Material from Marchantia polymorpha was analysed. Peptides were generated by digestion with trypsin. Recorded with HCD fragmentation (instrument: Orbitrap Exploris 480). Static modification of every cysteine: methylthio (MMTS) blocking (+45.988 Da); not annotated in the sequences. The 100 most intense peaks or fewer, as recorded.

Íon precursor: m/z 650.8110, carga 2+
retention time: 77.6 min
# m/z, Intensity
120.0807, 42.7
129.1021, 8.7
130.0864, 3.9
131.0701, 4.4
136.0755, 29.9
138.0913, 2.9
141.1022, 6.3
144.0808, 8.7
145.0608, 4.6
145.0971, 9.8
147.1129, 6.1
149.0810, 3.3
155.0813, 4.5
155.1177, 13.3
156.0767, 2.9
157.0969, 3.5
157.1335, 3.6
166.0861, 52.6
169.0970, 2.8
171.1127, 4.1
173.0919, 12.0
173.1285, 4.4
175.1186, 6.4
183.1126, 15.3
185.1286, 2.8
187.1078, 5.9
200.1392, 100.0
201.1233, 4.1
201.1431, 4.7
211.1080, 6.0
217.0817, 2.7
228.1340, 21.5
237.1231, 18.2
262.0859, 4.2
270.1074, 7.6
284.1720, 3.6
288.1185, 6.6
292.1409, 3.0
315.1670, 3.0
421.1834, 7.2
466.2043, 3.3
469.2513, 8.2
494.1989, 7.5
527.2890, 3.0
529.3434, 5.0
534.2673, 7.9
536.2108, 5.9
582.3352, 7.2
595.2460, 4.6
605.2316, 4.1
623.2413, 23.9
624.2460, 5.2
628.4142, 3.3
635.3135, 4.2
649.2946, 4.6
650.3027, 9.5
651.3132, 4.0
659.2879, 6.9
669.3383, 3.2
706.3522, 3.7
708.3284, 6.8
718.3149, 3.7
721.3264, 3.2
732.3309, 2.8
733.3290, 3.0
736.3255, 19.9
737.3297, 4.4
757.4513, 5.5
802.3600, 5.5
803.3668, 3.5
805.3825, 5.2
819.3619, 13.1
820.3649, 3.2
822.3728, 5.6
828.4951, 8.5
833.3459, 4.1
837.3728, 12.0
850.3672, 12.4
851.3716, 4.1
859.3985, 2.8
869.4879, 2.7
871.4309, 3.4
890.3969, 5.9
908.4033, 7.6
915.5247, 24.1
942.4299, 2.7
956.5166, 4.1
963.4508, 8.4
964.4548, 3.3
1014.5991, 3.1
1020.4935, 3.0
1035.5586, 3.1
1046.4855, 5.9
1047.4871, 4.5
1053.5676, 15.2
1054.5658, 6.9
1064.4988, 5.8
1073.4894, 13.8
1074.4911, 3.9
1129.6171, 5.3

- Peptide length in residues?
  12 amino acid residues.

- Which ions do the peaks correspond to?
  200.1392	a2
166.0861	y1
120.0807	immonium F
228.1340	b2
237.1231	y2
1073.4894	y10
850.3672	b8
963.4508	b9
270.1074	internal DGP
421.1834	internal GPHE
211.1080	b2-NH3
1046.4855	b10-H2O
1064.4988	b10
822.3728	a8
201.1431	a2 13C
1047.4871	b10-H2O 13C
851.3716	b8 13C
833.3459	b8-NH3
1074.4911	y10 13C
871.4309	y8
964.4548	b9 13C
721.3264	b7
315.1670	b3
292.1409	internal GPH

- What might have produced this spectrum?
  NLSDGPHEITAF, probability 99%

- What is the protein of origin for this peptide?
  Protein CHUP1, chloroplastic (AXG93_1593s1130, A0A176WMQ7), residues 595 to 606.

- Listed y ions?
  y1, y2, y8 and y10.

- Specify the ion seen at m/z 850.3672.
  The peak at m/z 850.3672 is assigned to b8, which represents the first 8 residues (NLSDGPHE), charge 1+.

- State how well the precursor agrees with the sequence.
  Expected m/z 650.8120; deviation -1.6 ppm.